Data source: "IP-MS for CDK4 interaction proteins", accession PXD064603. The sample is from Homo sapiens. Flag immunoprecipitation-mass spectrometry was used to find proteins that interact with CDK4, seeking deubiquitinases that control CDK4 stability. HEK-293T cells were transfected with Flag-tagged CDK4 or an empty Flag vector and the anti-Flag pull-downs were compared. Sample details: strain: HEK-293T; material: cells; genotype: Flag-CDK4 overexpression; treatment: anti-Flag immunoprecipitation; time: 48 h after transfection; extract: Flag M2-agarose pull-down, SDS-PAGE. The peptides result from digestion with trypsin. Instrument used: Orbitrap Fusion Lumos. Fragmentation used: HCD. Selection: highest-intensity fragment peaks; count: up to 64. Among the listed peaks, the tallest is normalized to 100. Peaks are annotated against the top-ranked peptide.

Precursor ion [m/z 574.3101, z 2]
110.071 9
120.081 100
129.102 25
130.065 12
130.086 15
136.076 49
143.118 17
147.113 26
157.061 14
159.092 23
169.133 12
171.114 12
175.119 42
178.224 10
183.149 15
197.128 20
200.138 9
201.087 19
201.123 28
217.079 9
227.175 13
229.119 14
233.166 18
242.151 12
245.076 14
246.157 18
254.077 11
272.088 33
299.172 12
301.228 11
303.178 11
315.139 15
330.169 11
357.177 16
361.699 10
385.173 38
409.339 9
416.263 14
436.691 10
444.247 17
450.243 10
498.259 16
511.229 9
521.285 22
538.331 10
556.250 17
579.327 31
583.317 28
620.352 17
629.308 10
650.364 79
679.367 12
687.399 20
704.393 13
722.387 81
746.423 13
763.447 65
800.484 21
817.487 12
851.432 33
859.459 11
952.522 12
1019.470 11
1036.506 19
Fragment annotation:
y5 650.36
y6 763.45
immonium Y 136.08
y1 175.12
b3 385.17
b2 272.09
y4 579.33
b4 498.26
a3 357.18
b1 157.06
y3 416.26
y6-NH3 746.42
y2 303.18
b2-H2O 254.08
First choice: (+27.99)-QDLLAYLQR
Estimated confidence: 90%
Modifications: formylation on the N-terminus; Formula: C51H82N14O16; Monoisotopic mass: 1146.6033 Da; Precursor error: +2.0 ppm; Backbone bonds with an ion: 8 of 8; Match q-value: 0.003; Measured neutral mass: 1146.606 Da; Residues whose order the peaks leave open: none